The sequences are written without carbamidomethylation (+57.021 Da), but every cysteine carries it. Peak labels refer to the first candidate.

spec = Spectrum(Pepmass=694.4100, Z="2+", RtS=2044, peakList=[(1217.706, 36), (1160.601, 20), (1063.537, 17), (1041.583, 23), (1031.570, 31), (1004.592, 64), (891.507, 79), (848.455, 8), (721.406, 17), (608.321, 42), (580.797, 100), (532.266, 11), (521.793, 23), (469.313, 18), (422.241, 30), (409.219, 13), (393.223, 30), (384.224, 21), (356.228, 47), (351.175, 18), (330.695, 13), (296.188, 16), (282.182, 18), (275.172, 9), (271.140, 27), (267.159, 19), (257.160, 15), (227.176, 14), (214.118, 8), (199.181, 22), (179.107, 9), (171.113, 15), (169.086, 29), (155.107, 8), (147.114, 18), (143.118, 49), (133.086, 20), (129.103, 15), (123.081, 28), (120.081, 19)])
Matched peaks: y(1) +K at 147.11; y(2) +Q at 275.17; y(3) +F at 422.24; y(4) +W at 608.32; y(5) +L at 721.41; y(7) +GL at 891.51; y(8) +L at 1004.59; y(11) +GGV at 1217.71; b(2) +GI at 171.11; b(5) +GGV at 384.22; y(1)-H2O at 129.10; y(2)-H2O at 257.16; a(2) at 143.12; a(5) at 356.23; internal GGV at 214.12; imm F at 120.08
Proposed peptide: GIGGVLGLLWFQK (confidence 99%)
Mods: none | Monoisotopic mass: 1386.8024 Da | Precursor mass error: +2.2 ppm | Explained intensity: 48% | Bonds covered: 8 of 12 | Source protein: ATP-citrate synthase (ACLY, P53396) | Location: 868-880 | Neutral mass: 1386.805 Da

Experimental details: Organism: Homo sapiens. Sample conditions: run type: fraction series; strain: HEK293; material: cells; fraction: 20. These are HCD spectra.